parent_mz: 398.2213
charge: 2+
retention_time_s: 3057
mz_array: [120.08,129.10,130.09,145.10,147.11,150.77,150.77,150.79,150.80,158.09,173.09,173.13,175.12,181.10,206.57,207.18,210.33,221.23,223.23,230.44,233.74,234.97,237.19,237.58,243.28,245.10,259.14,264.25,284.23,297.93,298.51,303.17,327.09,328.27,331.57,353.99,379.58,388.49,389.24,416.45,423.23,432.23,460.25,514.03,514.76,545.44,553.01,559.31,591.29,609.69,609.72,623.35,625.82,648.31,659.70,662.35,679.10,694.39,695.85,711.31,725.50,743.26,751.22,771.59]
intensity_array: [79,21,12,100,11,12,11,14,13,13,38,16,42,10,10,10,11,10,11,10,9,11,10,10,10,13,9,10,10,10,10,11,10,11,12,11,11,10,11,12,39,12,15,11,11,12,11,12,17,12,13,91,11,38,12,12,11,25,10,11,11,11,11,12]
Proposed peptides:
1. TASLFTR 0.95
Modified residues: none
Molecular formula: C35H58N10O11
Monoisotopic mass: 794.4287 Da
Matched intensity: 41%
Bonds covered: 4 of 6
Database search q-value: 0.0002
Protein's organism: Chlamydomonas reinhardtii
Neutral mass: 794.428 Da
Peak annotations: 120.08 [imm. F], 145.10 [a2], 158.09 [y1-17], 173.09 [b2], 175.12 [y1], 259.14 [y2-17], 303.17 [y5-18^2+], 423.23 [y3], 623.35 [y5], 694.39 [y6]

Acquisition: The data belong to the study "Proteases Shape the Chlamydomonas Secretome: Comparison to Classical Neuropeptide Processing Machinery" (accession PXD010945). Species of origin: Chlamydomonas reinhardtii. Recorded for this sample: material: soluble secretome of mating gametes; extract: SDS-PAGE gel slice, tryptic digest. The peptides come from proteins digested with trypsin. The spectra were recorded on Orbitrap Fusion.